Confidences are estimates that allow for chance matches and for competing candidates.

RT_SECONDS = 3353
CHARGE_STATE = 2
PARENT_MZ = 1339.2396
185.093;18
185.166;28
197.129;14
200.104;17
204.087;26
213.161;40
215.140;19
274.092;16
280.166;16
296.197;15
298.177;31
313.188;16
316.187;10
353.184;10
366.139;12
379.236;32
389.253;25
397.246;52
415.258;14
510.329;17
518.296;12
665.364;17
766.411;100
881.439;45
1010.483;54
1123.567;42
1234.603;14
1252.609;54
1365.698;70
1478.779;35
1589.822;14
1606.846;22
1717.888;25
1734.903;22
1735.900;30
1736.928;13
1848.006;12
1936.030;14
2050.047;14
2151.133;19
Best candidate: VITTITNSIQQIIEIEDTFETLR, 0.90
Modifications: none; Chemical formula: C118H197N29O41; Precursor error: +15.9 ppm; Bonds covered: 14 of 22; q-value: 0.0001; Organism: Cavia porcellus; Observed mass: 2676.465 Da; Residues the ladder does not order: V1-I2, I5-I9, T21-R23
Assignments:
y3	389.253
y4	518.296
y5	665.364
y6	766.411
y7	881.439
y8	1010.483
y9	1123.567
y10	1252.609
y11	1365.698
y12	1478.779
y13	1606.846
y14	1734.903
b2	213.161
b4	415.258
y10-H2O	1234.603
y13-NH3	1589.822
b3-H2O	296.197
b4-H2O	397.246
b5-H2O	510.329
a2	185.166
int. IT-H2O	197.129
int. IT	215.140
int. ITT-H2O	298.177
int. ITT	316.187
y14 isotope	1735.900

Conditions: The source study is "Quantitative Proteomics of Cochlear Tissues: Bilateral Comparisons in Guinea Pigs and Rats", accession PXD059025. The study covers Rattus norvegicus and Cavia porcellus. Recorded for this sample: run type: fraction series; material: cochlea (whole tissue); health: healthy; extract: SDS-PAGE in-gel trypsin digest; fraction: gel slice 4. The sample was digested using trypsin. Precursors were fragmented using HCD; instrument: Q Exactive.